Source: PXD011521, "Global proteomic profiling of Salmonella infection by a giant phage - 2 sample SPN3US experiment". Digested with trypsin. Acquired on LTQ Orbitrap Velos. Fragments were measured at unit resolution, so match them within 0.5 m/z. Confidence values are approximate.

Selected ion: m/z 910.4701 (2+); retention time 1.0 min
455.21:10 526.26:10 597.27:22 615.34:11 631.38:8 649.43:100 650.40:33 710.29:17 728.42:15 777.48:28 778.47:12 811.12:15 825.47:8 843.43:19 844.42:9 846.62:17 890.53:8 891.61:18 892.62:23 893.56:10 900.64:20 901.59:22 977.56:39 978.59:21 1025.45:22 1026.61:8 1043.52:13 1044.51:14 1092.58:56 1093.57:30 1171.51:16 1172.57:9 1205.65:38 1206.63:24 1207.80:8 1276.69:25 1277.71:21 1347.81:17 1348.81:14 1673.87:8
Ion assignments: 649.43 (y5), 777.48 (y6 +K), 890.53 (y7 +L), 977.56 (y8 +S), 1092.58 (y9 +D), 1205.65 (y10 +I), 1276.69 (y11 +A), 1347.81 (y12 +A), 811.12 (y15++ +GTD), 846.62 (y16++ +A), 615.34 (b8), 728.42 (b9 +I), 843.43 (b10 +D), 1043.52 (b12 +SL), 1171.51 (b13 +K), 1673.87 (b17), 631.38 (y5-H2O), 455.21 (b6-H2O), 526.26 (b7-H2O), 597.27 (b8-H2O), 710.29 (b9-H2O), 825.47 (b10-H2O), 1025.45 (b12-H2O), 901.59 (parent-H2O++), 650.40 (y5 M+1), 778.47 (y6 M+1), 844.42 (b10 M+1), 978.59 (y8 M+1), 1026.61 (b12-H2O M+1), 1093.57 (y9 M+1), 1172.57 (b13 M+1), 1206.63 (y10 M+1), 1277.71 (y11 M+1), 1348.81 (y12 M+1)
Proposed peptide: AGAGTDAAIDSLKPYLEK
P(correct): 0.99
Molecular formula: C80H130N20O28
Monoisotopic mass: 1818.9363 Da
Precursor error: -5.9 ppm
Cleavages seen: 11 of 17
Observed mass: 1818.926 Da
Residues whose order the peaks leave open: A1-G2, G4-D6, P14-E17